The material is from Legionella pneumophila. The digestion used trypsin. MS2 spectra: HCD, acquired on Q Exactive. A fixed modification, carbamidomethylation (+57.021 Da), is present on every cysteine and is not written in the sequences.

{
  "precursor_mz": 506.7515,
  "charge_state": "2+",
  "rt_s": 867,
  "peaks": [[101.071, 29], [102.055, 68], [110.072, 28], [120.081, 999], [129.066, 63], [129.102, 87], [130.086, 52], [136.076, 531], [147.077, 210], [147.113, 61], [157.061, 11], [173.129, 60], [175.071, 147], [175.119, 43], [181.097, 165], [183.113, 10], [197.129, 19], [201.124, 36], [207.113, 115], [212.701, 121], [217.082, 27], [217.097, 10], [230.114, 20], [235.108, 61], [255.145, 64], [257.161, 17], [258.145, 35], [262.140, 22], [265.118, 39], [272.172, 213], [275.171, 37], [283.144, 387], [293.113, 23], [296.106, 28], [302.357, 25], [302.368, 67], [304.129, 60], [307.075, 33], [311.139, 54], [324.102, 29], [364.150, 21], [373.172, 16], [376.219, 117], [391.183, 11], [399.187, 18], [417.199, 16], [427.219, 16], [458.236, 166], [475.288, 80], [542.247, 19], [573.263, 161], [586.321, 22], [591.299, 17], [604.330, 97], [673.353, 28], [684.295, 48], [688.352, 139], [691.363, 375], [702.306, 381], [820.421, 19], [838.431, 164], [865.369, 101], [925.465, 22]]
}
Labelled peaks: {"147.113": "y1", "275.171": "y2", "376.219": "y3", "475.288": "y4", "604.330": "y5", "691.363": "y6", "838.431": "y7", "925.465": "y8", "175.071": "b2", "129.102": "y1-H2O", "130.086": "y1-NH3", "257.161": "y2-H2O", "258.145": "y2-NH3", "586.321": "y5-H2O", "673.353": "y6-H2O", "820.421": "y7-H2O", "157.061": "b2-H2O", "304.129": "b3-H2O", "147.077": "a2", "173.129": "int(VT-CO)", "183.113": "int(VT-H2O)", "201.124": "int(VT)", "207.113": "int(SF-CO)", "217.082": "int(SE)", "217.097": "int(SF-H2O)", "230.114": "int(TQ)", "235.108": "int(SF)", "364.150": "int(FSE)", "417.199": "int(SEVT)", "101.071": "Q immonium", "102.055": "E immonium", "120.081": "F immonium"}
Peptide: SSFSEVTQK
Match probability: 0.99
Not ruled out: -
PTMs: none
Calculated monoisotopic mass: 1011.4873 Da
Share of listed intensity explained: 51%
Precursor neutral mass: 1011.488 Da
Order not fixed by the main ion series: none